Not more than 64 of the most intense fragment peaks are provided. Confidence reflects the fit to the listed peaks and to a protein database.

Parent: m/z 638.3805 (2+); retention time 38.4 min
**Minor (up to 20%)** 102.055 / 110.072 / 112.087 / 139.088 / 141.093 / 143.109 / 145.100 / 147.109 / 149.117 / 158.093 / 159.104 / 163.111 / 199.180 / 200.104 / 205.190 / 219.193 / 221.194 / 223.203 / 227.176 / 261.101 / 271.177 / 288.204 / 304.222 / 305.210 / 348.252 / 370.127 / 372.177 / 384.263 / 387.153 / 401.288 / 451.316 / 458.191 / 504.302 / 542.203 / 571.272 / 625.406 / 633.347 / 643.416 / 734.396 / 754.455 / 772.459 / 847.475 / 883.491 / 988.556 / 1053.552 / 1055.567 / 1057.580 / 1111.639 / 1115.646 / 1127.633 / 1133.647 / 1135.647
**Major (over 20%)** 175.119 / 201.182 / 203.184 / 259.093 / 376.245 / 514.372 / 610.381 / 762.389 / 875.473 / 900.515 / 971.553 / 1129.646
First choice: [+304.2054]-AQEELLLR
How sure: 99%
Other candidates: none in contention
Mods: an iTRAQ 8-plex tag on the N-terminus; Elemental formula: C49[13C]7H98N15[15N]O17; Monoisotopic mass: 1274.7501 Da; Explained intensity: 50%; Bonds covered: 7 of 7; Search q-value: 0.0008; Order not fixed by the main ion series: none
Fragment matches: Imm-E 102.055; Imm-R-NH3 112.087; y1-NH3 158.093; y1 175.119; LL-CO internal 199.180; LL internal 227.176; EE internal 259.093; y2-NH3 271.177; y2 288.204; cleaved tag 305.210; a1 348.252; EEL internal 372.177; b1 376.245; y3-NH3 384.263; QEE internal 387.153; y3 401.288; b2 504.302; y4 514.372; y5-H2O 625.406; b3 633.347; y5 643.416; a4 734.396; y6-H2O 754.455; b4 762.389; y6 772.459; b5 875.473; y7-NH3 883.491; y7 900.515; b6 988.556

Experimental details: Sample organism: Capra hircus. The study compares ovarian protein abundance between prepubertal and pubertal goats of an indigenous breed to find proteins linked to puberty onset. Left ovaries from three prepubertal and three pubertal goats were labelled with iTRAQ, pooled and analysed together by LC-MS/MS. Conditions of this sample: strain: Anhui white goat; material: ovary; itraq mix: prepubertal and pubertal ovaries. Digestion was done with trypsin. Which instrument? Q Exactive HF.